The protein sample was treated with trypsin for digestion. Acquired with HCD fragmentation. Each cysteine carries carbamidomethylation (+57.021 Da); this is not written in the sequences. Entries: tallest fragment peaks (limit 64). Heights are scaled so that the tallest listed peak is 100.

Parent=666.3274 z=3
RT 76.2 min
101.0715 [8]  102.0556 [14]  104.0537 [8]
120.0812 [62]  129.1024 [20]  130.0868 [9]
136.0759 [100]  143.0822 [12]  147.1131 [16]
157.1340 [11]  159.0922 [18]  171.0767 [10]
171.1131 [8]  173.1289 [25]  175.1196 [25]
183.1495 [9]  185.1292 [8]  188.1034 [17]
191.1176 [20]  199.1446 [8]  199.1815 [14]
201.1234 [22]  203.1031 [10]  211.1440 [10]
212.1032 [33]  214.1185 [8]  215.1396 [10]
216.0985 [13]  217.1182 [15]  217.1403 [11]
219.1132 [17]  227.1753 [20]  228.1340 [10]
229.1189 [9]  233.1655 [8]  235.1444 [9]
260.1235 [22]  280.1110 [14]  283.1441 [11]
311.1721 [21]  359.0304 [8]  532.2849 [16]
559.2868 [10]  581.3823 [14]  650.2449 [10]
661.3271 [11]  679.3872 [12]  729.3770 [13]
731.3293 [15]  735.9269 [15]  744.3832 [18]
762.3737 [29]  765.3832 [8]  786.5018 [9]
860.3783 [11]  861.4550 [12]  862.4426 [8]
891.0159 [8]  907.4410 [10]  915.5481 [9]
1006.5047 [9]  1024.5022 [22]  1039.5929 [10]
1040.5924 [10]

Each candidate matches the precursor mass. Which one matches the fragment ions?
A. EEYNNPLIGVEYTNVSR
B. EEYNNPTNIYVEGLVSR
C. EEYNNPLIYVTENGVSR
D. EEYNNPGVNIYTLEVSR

C = EEYNNPLIYVTENGVSR. Matched b and y ions stand at 4 for A, 2 for B, 8 for C and 2 for D.

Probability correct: 99%
Assigned peaks: Y immonium 136.08 | y7+ 762.37 | y1+ 175.12 | y9+ 1024.50 | y5+ 532.28 | a1+ 102.06 | y8+ 861.46 | y6+ 661.33 | b7+ 860.38 | b5+ 650.24 | y9-H2O+ 1006.50